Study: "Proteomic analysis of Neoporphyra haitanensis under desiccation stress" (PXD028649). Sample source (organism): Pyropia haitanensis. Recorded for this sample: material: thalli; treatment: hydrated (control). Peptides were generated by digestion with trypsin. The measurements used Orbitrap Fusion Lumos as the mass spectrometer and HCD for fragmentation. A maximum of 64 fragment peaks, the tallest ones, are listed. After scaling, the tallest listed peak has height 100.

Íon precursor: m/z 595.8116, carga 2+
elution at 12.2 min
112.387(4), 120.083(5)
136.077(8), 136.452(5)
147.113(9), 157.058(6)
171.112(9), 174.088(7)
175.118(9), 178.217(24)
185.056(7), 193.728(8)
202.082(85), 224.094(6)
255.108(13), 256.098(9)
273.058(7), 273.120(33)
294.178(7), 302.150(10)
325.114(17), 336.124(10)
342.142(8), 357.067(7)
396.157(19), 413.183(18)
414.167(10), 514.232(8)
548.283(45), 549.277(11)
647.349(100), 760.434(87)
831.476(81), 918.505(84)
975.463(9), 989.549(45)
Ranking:
1. SNASAIVTNSAR | 99%
Chemical formula: C47H83N17O19
Theoretical neutral mass: 1189.6051 Da
Precursor mass error: +3.0 ppm
Matched intensity: 76%
Bond coverage: 7 of 11
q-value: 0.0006
Observed mass: 1189.609 Da
Peptide ends: one end was not made by the enzyme
Peaks accounted for:
m/z 175.118: y1+
m/z 548.283: y5+
m/z 647.349: y6+
m/z 760.434: y7+
m/z 831.476: y8+
m/z 918.505: y9+
m/z 989.549: y10+
m/z 202.082: b2+
m/z 273.120: b3+
m/z 185.056: b2-NH3+
m/z 255.108: b3-H2O+
m/z 342.142: b4-H2O+
m/z 413.183: b5-H2O+
m/z 414.167: b5-NH3+
m/z 174.088: a2+